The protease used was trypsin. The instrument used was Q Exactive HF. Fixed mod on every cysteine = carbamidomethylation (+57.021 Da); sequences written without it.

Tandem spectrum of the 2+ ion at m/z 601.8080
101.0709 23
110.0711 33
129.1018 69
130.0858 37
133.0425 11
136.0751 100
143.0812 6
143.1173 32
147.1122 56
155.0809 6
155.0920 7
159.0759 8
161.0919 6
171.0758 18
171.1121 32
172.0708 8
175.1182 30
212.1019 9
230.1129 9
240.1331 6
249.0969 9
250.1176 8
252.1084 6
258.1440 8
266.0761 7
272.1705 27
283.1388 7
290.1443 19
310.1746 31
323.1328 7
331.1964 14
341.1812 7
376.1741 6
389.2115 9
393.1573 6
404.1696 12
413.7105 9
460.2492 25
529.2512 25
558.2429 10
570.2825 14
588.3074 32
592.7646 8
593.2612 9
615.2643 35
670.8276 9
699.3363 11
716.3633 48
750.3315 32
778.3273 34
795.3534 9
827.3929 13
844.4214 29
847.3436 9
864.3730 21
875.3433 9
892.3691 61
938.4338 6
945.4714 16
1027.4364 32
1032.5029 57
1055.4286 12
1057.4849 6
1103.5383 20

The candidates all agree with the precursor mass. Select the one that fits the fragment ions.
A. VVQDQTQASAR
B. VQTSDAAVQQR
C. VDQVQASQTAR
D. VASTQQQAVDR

D (VASTQQQAVDR). Matched b and y ions stand at 3 for A, 2 for B, 3 for C and 12 for D.

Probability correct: 0.99
Assignments:
mz,ion
101.0709,immonium Q
143.1173,a2
171.1121,b2
175.1182,y1
240.1331,b3-H2O
258.1440,b3
290.1443,y2
341.1812,b4-H2O
389.2115,y3
413.7105,y7-H2O 2+
460.2492,y4
588.3074,y5
699.3363,y6-NH3
716.3633,y6
827.3929,y7-NH3
844.4214,y7
945.4714,y8
1032.5029,y9
1103.5383,y10